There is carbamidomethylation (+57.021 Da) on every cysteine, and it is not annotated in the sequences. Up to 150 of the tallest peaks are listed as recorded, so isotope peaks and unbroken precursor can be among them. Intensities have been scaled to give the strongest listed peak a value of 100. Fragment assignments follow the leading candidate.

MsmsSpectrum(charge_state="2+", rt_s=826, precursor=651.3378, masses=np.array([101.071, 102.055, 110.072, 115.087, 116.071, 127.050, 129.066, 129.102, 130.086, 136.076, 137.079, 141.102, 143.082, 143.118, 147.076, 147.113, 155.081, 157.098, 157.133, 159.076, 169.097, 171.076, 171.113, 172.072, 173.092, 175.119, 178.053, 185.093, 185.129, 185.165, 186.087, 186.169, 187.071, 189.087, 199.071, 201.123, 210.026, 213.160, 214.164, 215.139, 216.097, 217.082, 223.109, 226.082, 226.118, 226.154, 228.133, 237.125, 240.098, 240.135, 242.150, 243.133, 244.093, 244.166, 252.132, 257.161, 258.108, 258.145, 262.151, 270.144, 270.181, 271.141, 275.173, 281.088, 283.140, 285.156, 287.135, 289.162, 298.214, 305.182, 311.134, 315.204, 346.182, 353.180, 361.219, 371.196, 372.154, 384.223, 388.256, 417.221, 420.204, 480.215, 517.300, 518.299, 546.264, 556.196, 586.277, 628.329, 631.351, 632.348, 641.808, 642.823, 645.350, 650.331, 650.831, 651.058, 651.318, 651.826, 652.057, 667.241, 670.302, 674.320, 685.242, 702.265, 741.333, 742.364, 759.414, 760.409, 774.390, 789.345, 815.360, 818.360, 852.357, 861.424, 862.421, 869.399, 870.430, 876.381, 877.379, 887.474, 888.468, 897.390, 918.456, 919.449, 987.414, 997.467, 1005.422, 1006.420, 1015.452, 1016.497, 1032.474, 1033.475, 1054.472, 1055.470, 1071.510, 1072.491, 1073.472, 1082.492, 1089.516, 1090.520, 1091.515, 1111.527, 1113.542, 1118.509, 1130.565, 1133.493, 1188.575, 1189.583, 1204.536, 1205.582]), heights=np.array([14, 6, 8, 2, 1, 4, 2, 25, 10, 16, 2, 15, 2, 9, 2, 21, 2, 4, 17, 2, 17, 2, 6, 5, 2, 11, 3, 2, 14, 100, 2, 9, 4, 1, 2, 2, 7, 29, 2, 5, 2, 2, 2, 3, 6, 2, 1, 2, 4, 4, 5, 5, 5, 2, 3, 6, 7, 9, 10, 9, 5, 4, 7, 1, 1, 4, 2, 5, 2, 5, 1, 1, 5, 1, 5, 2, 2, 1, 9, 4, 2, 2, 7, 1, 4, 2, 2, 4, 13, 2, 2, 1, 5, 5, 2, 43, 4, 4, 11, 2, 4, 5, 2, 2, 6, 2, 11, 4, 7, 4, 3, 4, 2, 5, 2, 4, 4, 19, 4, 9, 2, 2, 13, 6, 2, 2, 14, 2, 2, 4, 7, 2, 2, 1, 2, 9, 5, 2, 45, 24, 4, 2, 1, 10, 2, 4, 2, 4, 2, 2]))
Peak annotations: imm Q 101.071, imm E 102.055, y1-H2O 129.102, y1-NH3 130.086, y1 147.113, a2 185.165, a2 isotope 186.169, b2 213.160, b2 isotope 214.164, y2-H2O 257.161, y2-NH3 258.145, b3 270.181, internal-VGN 271.141, y2 275.173, b4 384.223, y3 388.256, y4 517.300, y4 isotope 518.299, y11-NH3++ 586.277, y5-NH3 628.329, precursor-NH3++ 642.823, y5 645.350, y6 774.390, y7 861.424, y7 isotope 862.421, b9-NH3 897.390, y8 918.456, y9-NH3 1015.452, y9 1032.474, y9 isotope 1033.475, y10-H2O 1071.510, y10-NH3 1072.491, y10 1089.516, y10 isotope 1090.520, y10 2nd isotope 1091.515, y11 1188.575
Peptide call: IVGNGSEQQ[Deamidated]LQK 98%
Molecular formula: C54H92N16O21
Precursor error: -1.0 ppm
Share of listed intensity explained: 43%
Backbone bonds with an ion: 11 of 11
Protein: Rab GTPase-activating protein 1 (RABGAP1, Q9Y3P9)
Residues: 51-62
Protein's organism: Homo sapiens
Measured neutral mass: 1300.661 Da
Order not fixed by the main ion series: none

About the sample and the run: The sample was taken from Homo sapiens. The sample: run type: fraction series; material: post-mortem brain tissue; clinical group: dementia; fraction: ERLIC fraction 06. Proteins were digested with trypsin. Fragmentation was carried out by HCD.